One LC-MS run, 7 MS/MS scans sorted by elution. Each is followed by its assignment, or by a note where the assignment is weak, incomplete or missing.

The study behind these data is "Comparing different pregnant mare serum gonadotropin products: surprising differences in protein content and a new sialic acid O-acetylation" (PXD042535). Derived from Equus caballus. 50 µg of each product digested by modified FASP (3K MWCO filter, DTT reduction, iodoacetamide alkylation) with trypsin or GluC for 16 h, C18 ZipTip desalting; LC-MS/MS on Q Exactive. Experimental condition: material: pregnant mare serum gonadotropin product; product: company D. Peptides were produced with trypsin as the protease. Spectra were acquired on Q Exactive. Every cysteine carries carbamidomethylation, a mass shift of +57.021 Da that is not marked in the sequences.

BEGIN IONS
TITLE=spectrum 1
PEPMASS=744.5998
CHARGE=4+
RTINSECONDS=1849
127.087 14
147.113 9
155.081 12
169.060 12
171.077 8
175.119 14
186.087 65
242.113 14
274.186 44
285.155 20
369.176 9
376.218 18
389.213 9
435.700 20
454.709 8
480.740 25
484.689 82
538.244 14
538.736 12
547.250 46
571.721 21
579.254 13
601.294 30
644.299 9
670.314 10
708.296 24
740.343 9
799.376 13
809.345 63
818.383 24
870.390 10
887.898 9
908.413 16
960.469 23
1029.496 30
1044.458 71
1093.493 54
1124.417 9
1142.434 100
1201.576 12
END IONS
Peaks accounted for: none made
Proposed peptides: none found

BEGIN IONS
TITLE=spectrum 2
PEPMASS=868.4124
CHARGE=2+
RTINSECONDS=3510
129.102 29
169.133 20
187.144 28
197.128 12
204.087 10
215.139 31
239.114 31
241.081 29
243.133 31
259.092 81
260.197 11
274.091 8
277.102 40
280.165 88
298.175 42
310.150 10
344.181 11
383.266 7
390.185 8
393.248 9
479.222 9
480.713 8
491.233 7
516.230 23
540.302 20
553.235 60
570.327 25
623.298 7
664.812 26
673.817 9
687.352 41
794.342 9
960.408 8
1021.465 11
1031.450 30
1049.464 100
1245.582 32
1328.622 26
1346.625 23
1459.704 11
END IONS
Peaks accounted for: 277.102 y2; 390.185 y3; 491.233 y4; 687.352 y6; 239.114 b2; 310.150 b3; 553.235 b6; 794.342 b9; 1049.464 b12; 1245.582 b14; 623.298 b14^2+; 1346.625 b15; 673.817 b15^2+; 1459.704 b16; 259.092 y2-18; 960.408 b11-18; 480.713 b11-18^2+; 1031.450 b12-18; 516.230 b12-18^2+; 1328.622 b15-18; 664.812 b15-18^2+; 1021.465 a12; 169.133 int. PV-28; 187.144 int. TI-28; 197.128 int. PV; 215.139 int. TI; 243.133 int. IE; 280.165 int. PVT-18; 298.175 int. PVT; 344.181 int. TIE; 540.302 int. PVTIE
Proposed peptides: {"THAAGDPSGPSAPVTIEE": "strong"}
Error: +2.4 ppm | Peptide ends: one end was not made by the enzyme

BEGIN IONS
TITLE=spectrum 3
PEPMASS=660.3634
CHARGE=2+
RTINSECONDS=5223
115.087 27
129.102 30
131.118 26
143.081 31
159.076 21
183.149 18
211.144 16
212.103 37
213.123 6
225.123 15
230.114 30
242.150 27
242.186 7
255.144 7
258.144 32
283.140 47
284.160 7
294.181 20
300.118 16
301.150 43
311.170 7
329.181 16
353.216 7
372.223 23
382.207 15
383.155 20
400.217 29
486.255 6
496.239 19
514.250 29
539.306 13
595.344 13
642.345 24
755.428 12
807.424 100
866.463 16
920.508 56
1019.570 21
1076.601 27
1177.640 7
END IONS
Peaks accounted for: 294.181 y2; 595.344 y5; 807.424 y7; 920.508 y8; 1019.570 y9; 1177.640 y11; 143.081 b2; 230.114 b3; 301.150 b4; 400.217 b5; 212.103 b3-18; 283.140 b4-18; 382.207 b5-18; 115.087 a2; 372.223 a5; 159.076 int. AS; 183.149 int. LP-28; 211.144 int. LP; 242.186 int. LK; 258.144 int. SAV; 300.118 int. PDS; 329.181 int. ASAV; 514.250 int. PDSTL; 642.345 int. PDSTLK
Proposed peptides: {"AASAVLPDSTLKF": "very strong"}
Error: -0.8 ppm | Peptide ends: one end was not made by the enzyme

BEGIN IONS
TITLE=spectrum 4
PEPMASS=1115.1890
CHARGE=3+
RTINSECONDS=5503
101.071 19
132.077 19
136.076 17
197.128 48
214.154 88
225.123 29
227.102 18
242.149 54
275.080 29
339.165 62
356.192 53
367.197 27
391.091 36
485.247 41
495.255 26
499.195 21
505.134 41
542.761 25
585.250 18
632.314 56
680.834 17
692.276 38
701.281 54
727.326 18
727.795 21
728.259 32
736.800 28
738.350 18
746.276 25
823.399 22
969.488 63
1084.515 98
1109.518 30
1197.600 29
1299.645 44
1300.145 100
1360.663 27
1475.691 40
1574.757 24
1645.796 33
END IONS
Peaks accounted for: 367.197 y3; 495.255 y4; 632.314 y5; 969.488 y8; 485.247 y8^2+; 1084.515 y9; 542.761 y9^2+; 1197.600 y10; 1360.663 y11; 680.834 y11^2+; 1475.691 y12; 738.350 y12^2+; 1574.757 y13; 1645.796 y14; 823.399 y14^2+; 1299.645 y23^2+; 242.149 b2; 356.192 b3; 746.276 b6; 225.123 b2-17; 339.165 b3-17; 499.195 b4-17; 728.259 b6-18; 101.071 a1; 214.154 a2; 1109.518 precursor-17^3+; 227.102 int. PE; 275.080 int. NC; 391.091 int. CDD; 505.134 int. NCDD; 585.250 int. PETEQ; 136.076 immonium Y; 1300.145 y23^2+ isotope
Proposed peptides: {"QLNCDDPETEQAALLAVDYIN[Deamidated]SHIHQGYK": "strong"}
Error: -0.3 ppm

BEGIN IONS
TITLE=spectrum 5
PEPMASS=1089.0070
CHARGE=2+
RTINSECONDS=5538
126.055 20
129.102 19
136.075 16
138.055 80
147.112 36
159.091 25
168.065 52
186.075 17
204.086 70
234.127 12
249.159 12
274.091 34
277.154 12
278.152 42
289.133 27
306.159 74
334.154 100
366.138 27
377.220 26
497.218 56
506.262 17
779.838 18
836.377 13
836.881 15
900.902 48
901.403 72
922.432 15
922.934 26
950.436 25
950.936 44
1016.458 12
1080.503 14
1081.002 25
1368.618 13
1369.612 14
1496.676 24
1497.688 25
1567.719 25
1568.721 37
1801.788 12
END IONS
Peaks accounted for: 147.112 y1; 278.152 y2; 377.220 y3; 506.262 y4; 1368.618 y11; 1496.676 y13; 1567.719 y14; 922.432 y16^2+; 334.154 b2; 497.218 b3; 779.838 b13^2+; 836.377 b14^2+; 900.902 b15^2+; 950.436 b16^2+; 129.102 y1-18; 306.159 a2; 1080.503 precursor-17^2+; 249.159 int. YI-28; 277.154 int. YI; 136.075 immonium Y; 159.091 immonium W; 836.881 b14^2+ isotope; 901.403 b15^2+ isotope; 922.934 y16^2+ isotope; 950.936 b16^2+ isotope; 1081.002 precursor-17^2+ isotope; 1369.612 y11 isotope; 1497.688 y13 isotope; 1568.721 y14 isotope
Proposed peptides: {"WFYIAGASHNPEYLEVMK with a sodium ion in place of a proton (+21.982 Da) (unlocalised)": "strong"}

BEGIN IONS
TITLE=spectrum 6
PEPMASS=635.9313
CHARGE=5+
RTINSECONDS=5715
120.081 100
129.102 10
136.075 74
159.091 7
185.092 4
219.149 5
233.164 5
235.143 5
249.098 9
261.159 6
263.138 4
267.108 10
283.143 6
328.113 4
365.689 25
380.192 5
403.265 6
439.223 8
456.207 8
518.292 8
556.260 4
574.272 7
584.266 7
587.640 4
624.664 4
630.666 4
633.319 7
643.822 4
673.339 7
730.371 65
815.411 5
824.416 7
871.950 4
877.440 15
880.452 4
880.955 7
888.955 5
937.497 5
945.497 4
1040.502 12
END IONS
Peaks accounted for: none made
Proposed peptides: no peptide assigned

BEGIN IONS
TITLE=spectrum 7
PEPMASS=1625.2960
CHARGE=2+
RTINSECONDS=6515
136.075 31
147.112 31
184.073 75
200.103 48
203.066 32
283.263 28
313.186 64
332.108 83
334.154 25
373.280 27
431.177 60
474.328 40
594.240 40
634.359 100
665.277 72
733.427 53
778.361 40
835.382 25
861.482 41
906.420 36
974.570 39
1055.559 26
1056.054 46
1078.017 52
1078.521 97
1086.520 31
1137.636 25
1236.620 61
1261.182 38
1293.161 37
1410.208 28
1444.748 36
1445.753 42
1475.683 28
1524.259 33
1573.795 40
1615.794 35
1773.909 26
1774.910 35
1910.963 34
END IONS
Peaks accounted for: 147.112 y1; 373.280 y3; 474.328 y4; 634.359 y5; 733.427 y6; 861.482 y7; 974.570 y8; 1137.636 y9; 1444.748 y12; 1573.795 y13; 1773.909 y15; 1910.963 y16; 203.066 b2; 332.108 b3; 431.177 b4; 594.240 b5; 665.277 b6; 778.361 b7; 835.382 b8; 906.420 b9; 1475.683 b14; 1615.794 precursor-18^2+; 313.186 int. ALGA; 136.075 immonium Y; 1445.753 y12 isotope; 1774.910 y15 isotope
Proposed peptides: {"SDEVYALGAFDGLHTVEGSYYLQVCTLLK picked at isotope +1": "very strong"}